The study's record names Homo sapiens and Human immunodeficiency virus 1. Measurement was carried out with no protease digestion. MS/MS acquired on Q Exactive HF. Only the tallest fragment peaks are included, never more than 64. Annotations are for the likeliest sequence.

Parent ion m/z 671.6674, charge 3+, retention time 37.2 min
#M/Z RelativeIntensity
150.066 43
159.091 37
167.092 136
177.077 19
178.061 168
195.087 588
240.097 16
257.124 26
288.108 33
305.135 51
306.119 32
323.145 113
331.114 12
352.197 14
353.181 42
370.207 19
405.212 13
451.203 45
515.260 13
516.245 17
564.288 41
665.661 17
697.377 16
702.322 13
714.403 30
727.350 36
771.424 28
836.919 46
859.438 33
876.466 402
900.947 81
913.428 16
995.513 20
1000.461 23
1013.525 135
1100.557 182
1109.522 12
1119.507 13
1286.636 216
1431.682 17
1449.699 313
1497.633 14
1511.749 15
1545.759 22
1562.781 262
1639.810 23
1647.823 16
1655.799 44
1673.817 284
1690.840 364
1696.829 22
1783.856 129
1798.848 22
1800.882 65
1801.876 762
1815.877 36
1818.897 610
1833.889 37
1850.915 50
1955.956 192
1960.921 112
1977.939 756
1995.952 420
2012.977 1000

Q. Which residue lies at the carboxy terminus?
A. Serine (S).

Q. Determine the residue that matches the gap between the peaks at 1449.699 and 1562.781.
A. Gap of 113.082 observed, consistent with residue mass 113.084 for leucine or isoleucine (L/I).

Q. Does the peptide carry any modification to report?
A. No, none.

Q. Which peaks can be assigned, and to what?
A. {"876.466": "y8", "1013.525": "y9", "1100.557": "y10", "1286.636": "y11", "1449.699": "y12", "1562.781": "y13", "1690.840": "y14", "1818.897": "y15", "1955.956": "y16", "195.087": "b2", "323.145": "b3", "451.203": "b4", "564.288": "b5", "727.350": "b6", "913.428": "b7", "1000.461": "b8", "1850.915": "b15", "859.438": "y8-NH3", "995.513": "y9-H2O", "1431.682": "y12-H2O", "1545.759": "y13-NH3", "1673.817": "y14-NH3", "836.919": "y14-H2O++", "1800.882": "y15-H2O", "1801.876": "y15-NH3", "900.947": "y15-H2O++", "177.077": "b2-H2O", "305.135": "b3-H2O", "306.119": "b3-NH3", "1119.507": "b9-H2O", "1647.823": "b13-H2O", "1833.889": "b15-NH3", "167.092": "a2", "665.661": "prec-H2O+++", "2012.977": "prec", "257.124": "internal QQ", "370.207": "internal QQL", "405.212": "internal QLY", "714.403": "internal PRKFGQ", "159.091": "imm W"}

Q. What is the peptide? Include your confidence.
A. GHQQLYWSHPRKFGQGS (99%)

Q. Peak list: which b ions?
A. b2, b3, b4, b5, b6, b7, b8 and b15.

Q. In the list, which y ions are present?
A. y8, y9, y10, y11, y12, y13, y14, y15 and y16.